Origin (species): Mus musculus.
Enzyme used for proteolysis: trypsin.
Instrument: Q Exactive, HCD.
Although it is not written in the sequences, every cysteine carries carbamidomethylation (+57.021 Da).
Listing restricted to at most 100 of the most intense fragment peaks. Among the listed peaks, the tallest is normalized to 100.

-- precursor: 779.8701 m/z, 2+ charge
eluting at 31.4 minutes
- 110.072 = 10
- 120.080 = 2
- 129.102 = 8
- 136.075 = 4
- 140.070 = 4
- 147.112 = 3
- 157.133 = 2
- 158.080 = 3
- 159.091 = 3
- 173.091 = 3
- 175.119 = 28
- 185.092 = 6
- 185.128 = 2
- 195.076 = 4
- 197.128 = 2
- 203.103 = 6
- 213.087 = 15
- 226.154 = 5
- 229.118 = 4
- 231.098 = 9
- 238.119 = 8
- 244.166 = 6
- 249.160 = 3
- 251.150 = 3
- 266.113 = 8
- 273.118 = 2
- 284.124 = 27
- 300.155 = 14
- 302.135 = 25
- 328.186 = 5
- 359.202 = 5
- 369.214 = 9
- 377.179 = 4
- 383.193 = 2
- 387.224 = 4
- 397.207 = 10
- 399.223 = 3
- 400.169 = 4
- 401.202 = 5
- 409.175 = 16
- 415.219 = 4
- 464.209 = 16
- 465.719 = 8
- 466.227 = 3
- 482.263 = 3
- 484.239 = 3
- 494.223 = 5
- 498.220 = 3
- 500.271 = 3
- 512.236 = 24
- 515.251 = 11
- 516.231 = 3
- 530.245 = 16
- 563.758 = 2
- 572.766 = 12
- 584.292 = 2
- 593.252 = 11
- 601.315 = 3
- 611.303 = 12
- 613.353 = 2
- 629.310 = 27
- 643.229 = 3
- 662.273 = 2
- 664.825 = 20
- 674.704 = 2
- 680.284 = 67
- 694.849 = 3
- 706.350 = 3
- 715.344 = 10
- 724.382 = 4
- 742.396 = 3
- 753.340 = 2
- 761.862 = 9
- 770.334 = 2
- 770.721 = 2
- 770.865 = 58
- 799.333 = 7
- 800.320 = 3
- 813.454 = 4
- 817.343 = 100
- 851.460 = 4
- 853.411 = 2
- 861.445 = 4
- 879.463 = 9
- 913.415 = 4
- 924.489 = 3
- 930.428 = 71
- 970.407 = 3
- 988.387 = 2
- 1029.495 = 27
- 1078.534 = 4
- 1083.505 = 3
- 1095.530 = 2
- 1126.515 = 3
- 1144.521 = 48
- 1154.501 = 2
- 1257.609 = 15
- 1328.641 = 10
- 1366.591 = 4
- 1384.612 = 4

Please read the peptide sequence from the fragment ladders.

Neutral mass 1557.726 Da (precursor m/z 779.8701, 2+).

In the y series, reading runs from the C-terminus and begins at water plus a proton (19.018):
y1 175.119: +156.101 = R
y3 377.179: +202.060 = a gap that could be A + M, or D + S
y4 464.209: +87.030 = S
y5 593.252: +129.043 = E
y6 680.284: +87.032 = S
y7 817.343: +137.059 = H
y8 930.428: +113.085 = L/I
y9 1029.495: +99.067 = V
y10 1144.521: +115.026 = D
y11 1257.609: +113.088 = L/I
y12 1328.641: +71.032 = A
Delta mass, final y ion to intact peptide (MH+): 230.09 = a gap that could be E + T, or M + V

The b series is read from the N-terminus and starts from a proton (1.007):
b2 231.098: +230.091 = a gap that could be E + T, or M + V
b3 302.135: +71.037 = A
b4 415.219: +113.084 = L/I
b5 530.245: +115.026 = D
b6 629.310: +99.065 = V
b7 742.396: +113.086 = L/I
b8 879.463: +137.067 = H
b10 1095.530: +216.067 = a gap that could be D + T, or E + S
b(n) 1384.612: +289.082 = a gap that could be C(+57.02) + E
Gap from the last b ion to MH+ - H2O: 156.11 = R

From these steps alone: <230.091>ALDVLHSES<202.060>R. L = Leu or Ile.

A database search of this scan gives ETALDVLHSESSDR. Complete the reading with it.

ET weighs 230.090, for the gap of 230.091.
SD weighs 202.059, for the gap of 202.060.
The peptide's calculated mass is 1557.727 Da.

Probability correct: 0.99
Fragment ions:
mz,ion
175.12,y1
377.18,y3
464.21,y4
593.25,y5
680.28,y6
817.34,y7
409.18,y7++
930.43,y8
465.72,y8++
1029.50,y9
515.25,y9++
1144.52,y10
572.77,y10++
1257.61,y11
1328.64,y12
664.83,y12++
715.34,y13++
231.10,b2
302.14,b3
415.22,b4
530.25,b5
629.31,b6
742.40,b7
879.46,b8
1095.53,b10
1384.61,b13
273.12,y2-NH3
662.27,y6-H2O
799.33,y7-H2O
800.32,y7-NH3
400.17,y7-H2O++
1126.52,y10-H2O
563.76,y10-H2O++
706.35,y13-H2O++
213.09,b2-H2O
284.12,b3-H2O
397.21,b4-H2O
512.24,b5-H2O
611.30,b6-H2O
724.38,b7-H2O
861.45,b8-H2O
203.10,a2
387.22,a4
601.32,a6
851.46,a8
770.87,p-H2O++
157.13,int AL-CO
173.09,int TA
185.13,int AL
229.12,int LD
251.15,int LH
300.16,int ALD
328.19,int LDV
399.22,int ALDV
401.20,int TALD
110.07,immonium H